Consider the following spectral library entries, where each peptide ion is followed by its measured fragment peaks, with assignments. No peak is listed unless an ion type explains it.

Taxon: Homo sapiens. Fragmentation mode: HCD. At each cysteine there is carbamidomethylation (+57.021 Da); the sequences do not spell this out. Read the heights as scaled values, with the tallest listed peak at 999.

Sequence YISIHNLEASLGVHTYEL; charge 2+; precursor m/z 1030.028
110.072 : 999 "imm H"
136.076 : 548 "imm Y"
221.103 : 85 "HT-H2O internal"
237.122 : 140 "TY-CO internal"
239.114 : 297 "HT internal"
243.134 : 136 "y2-H2O"
249.160 : 747 "a2"
251.149 : 110 "IH internal"
252.109 : 279 "HN internal"
265.118 : 126 "TY internal"
277.155 : 415 "b2"
320.172 : 217 "SIH-H2O internal"
338.182 : 203 "SIH internal"
346.176 : 656 "b3-H2O"
364.186 : 321 "b3"
452.226 : 109 "SIHN internal"
459.260 : 101 "b4-H2O"
531.219 : 152 "HTYE internal"
586.336 : 200 "a5"
596.319 : 98 "b5-H2O"
614.328 : 256 "b5"
644.305 : 302 "y5-H2O"
662.314 : 453 "y5"
711.353 : 92 "b6-NH3"
728.373 : 239 "b6"
767.905 : 87 "b14^2"
768.406 : 133 "b14^2 13C"
800.396 : 115 "y7-H2O"
809.923 : 180 "b15-NH3^2"
818.411 : 208 "y7"
841.457 : 156 "b7"
1018.527 : 105 "y9"
1041.533 : 146 "b9"
1071.547 : 99 "y10-H2O"
1089.557 : 96 "y10"
1200.594 : 113 "y11-H2O"
1298.663 : 131 "b12"
1299.677 : 145 "b12 13C"
1397.741 : 220 "b13"
1445.720 : 107 "y13"
1582.798 : 112 "y14"
Confidence in the match: 0.99

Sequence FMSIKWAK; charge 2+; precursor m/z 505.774
120.080 : 657 "imm F"
129.102 : 317 "y1-H2O"
130.086 : 65 "y1-NH3"
147.112 : 167 "y1"
159.090 : 30 "imm W"
251.120 : 911 "a2"
279.115 : 189 "b2"
366.721 : 178 "y6^2"
404.226 : 295 "y3"
432.240 : 57 "y7^2"
515.296 : 184 "y4-NH3"
532.321 : 198 "y4"
645.403 : 177 "y5"
714.424 : 45 "y6-H2O"
732.436 : 999 "y6"
863.478 : 262 "y7"
Confidence in the match: 0.99

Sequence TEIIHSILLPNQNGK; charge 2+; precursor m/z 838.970
110.071 : 160 "imm H"
129.102 : 25 "y1-H2O"
147.112 : 22 "y1"
203.102 : 66 "a2"
204.134 : 66 "y2"
212.103 : 24 "PN internal"
225.098 : 87 "HS internal"
231.097 : 402 "b2"
251.150 : 61 "IH internal"
301.150 : 24 "y3-NH3"
318.176 : 117 "y3"
320.171 : 24 "IHS-H2O internal"
338.182 : 65 "IHS internal"
340.161 : 57 "PNQ internal"
344.181 : 338 "b3"
364.235 : 23 "IIH internal"
428.226 : 17 "y4-H2O"
429.210 : 53 "y4-NH3"
446.234 : 49 "y4"
451.266 : 70 "IIHS internal"
454.203 : 46 "PNQN internal"
457.265 : 60 "b4"
543.252 : 21 "y5-NH3"
560.276 : 25 "y5"
566.329 : 113 "a5"
576.313 : 17 "b5-H2O"
594.326 : 183 "b5"
601.838 : 87 "y11-H2O^2"
610.839 : 173 "y11^2"
640.305 : 213 "y6-NH3"
657.331 : 999 "y6"
663.344 : 84 "b6-H2O"
667.384 : 42 "y12^2"
681.358 : 194 "b6"
723.926 : 24 "y13^2"
753.390 : 25 "y7-NH3"
770.415 : 245 "y7"
776.425 : 183 "b7-H2O"
794.441 : 110 "b7"
829.965 : 61 "p-H2O^2"
883.498 : 219 "y8"
889.514 : 49 "b8-H2O"
907.522 : 309 "b8"
996.583 : 150 "y9"
1002.594 : 72 "b9-H2O"
1020.607 : 198 "b9"
1066.593 : 21 "y10-NH3"
1083.615 : 293 "y10"
1220.678 : 203 "y11"
1333.750 : 24 "y12"
1473.800 : 18 "b13"
Confidence in the match: 0.99